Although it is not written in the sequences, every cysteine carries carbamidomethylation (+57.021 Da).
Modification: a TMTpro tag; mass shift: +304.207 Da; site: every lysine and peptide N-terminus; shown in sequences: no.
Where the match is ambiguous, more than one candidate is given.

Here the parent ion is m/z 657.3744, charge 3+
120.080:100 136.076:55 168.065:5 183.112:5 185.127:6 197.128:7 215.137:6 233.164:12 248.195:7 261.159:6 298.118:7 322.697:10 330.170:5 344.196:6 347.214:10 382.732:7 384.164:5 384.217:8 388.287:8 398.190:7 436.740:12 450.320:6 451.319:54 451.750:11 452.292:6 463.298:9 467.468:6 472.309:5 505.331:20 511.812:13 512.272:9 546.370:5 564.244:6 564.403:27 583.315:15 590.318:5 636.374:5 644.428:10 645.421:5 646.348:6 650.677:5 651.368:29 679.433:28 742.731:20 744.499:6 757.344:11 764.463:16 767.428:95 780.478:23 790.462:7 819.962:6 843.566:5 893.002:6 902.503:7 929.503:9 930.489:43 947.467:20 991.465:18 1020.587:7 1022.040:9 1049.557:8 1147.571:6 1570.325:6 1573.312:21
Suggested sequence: SLFDYFLTDLK
Probability: 99%
Calculated mass: 1969.1058 Da
Precursor error: -2.2 ppm
Cleavages seen: 7 of 10
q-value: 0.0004
Protein match: Fructose-2,6-bisphosphatase TIGAR (TIGAR, Q9NQ88)
Position in protein: 204-214
Taxon: Homo sapiens
Neutral mass: 1969.101 Da
Order not fixed by the main ion series: S1-L2, F3-D4, F6-L7
Peaks accounted for: y1 (451.319), y2 (564.403), y3 (679.433), y4 (780.478), b2 (505.331), b4 (767.428), b5 (930.489), y6-H2O²⁺ (511.812), p-H2O³⁺ (651.368), int. LT-H2O (197.128), int. LT (215.137), int. LF-CO (233.164), int. LF (261.159), immonium F (120.080), immonium Y (136.076)

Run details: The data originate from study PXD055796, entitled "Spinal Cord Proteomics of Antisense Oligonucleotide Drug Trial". Organism: Homo sapiens. Conditions of this sample: run type: fraction series; material: spinal cord tissue; extract: high-pH reversed-phase peptide fraction; fraction: 28. Enzyme: trypsin. Mass spectrometer Orbitrap Astral, fragmentation HCD.